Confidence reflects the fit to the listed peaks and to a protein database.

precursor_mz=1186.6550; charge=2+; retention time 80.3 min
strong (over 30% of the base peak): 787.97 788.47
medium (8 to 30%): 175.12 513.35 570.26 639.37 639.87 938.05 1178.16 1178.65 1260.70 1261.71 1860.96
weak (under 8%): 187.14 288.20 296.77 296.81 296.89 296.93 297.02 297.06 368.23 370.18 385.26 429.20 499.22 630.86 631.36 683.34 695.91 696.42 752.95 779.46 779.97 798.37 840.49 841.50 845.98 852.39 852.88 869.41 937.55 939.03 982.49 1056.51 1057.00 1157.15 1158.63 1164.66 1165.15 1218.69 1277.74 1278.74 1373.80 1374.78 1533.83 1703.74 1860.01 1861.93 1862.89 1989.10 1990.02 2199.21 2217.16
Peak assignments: 175.12 -> y1, 288.20 -> y2, 385.26 -> y3, 513.35 -> y4, 840.49 -> y7, 1277.74 -> y11, 639.37 -> y11²⁺, 695.91 -> y12²⁺, 787.97 -> y14²⁺, 937.55 -> y17²⁺, 370.18 -> b3, 499.22 -> b4, 570.26 -> b5, 683.34 -> b6, 798.37 -> b7, 869.41 -> b8, 982.49 -> b9, 368.23 -> y3-NH3, 1260.70 -> y11-NH3, 630.86 -> y11-NH3²⁺, 1373.80 -> y12-NH3, 779.46 -> y14-NH3²⁺, 429.20 -> internal-EALD, 631.36 -> y11-NH3²⁺ M+1, 639.87 -> y11²⁺ M+1, 696.42 -> y12²⁺ M+1, 779.97 -> y14-NH3²⁺ M+1, 1261.71 -> y11-NH3 M+1, 1278.74 -> y11 M+1
Match: C[Pyro-carbamidomethyl]LIEALDAILPPSRPTEKPLR
Confidence in the match: 70%
Measured neutral mass: 2371.295 Da

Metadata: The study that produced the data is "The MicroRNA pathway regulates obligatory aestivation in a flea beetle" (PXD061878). Organism: Psylliodes chrysocephalus. The sample: material: whole body, adult females (pool of 4). The protease used was trypsin. The fragmentation method was HCD, and the measurements were made on Q Exactive.